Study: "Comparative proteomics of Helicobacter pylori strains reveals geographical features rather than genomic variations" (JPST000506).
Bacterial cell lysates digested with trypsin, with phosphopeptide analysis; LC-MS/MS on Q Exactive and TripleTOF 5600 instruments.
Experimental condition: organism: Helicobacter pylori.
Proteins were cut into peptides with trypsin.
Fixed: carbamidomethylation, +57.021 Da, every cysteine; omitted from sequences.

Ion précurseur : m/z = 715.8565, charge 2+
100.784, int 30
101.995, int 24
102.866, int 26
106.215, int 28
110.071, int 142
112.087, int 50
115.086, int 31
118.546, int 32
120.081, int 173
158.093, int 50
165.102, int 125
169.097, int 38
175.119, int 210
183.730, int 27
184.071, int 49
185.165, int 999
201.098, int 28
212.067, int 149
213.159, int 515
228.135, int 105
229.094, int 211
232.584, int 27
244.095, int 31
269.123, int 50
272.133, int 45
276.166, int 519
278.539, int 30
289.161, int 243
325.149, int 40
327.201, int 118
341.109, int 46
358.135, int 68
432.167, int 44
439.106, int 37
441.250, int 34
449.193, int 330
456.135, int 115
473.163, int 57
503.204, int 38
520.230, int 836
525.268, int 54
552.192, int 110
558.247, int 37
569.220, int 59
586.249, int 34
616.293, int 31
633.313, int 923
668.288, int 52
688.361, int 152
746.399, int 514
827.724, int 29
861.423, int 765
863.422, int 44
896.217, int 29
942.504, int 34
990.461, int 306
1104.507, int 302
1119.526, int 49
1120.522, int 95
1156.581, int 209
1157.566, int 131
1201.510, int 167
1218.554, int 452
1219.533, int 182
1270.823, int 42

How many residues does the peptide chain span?
Peptide length = 12 residues.

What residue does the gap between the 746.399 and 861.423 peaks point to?
They sit 115.024 apart, and that matches aspartate (D) (residue mass 115.027).

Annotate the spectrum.
112.087: imm(R-NH3), 158.093: y1-NH3, 175.119: y1, 185.165: a2, 201.098: internal NN-CO, 213.159: b2, 228.135: internal LN, 229.094: internal NN, 272.133: y2-NH3, 289.161: y2, 327.201: b3, 358.135: internal NNE, 432.167: y3-NH3, 441.250: b4, 449.193: y3, 473.163: internal NNED, 503.204: y4-NH3, 520.230: y4, 616.293: y5-NH3, 633.313: y5, 668.288: b6-NH3, 746.399: y6, 861.423: y7, 990.461: y8, 1104.507: y9, 1201.510: y10-NH3, 1218.554: y10

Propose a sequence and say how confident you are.
VLNNEDILACNR
Confidence: high, 99%
Alternatives: none

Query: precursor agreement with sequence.
Theoretical m/z = 715.8565, thus error = +0.1 ppm.

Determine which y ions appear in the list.
y1, y2, y3, y4, y5, y6, y7, y8, y9 and y10.

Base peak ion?
Assignment for m/z 185.165: a2, i.e. the first 2 residues (VL), charge 1+, minus CO.

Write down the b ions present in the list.
b2, b3 and b4.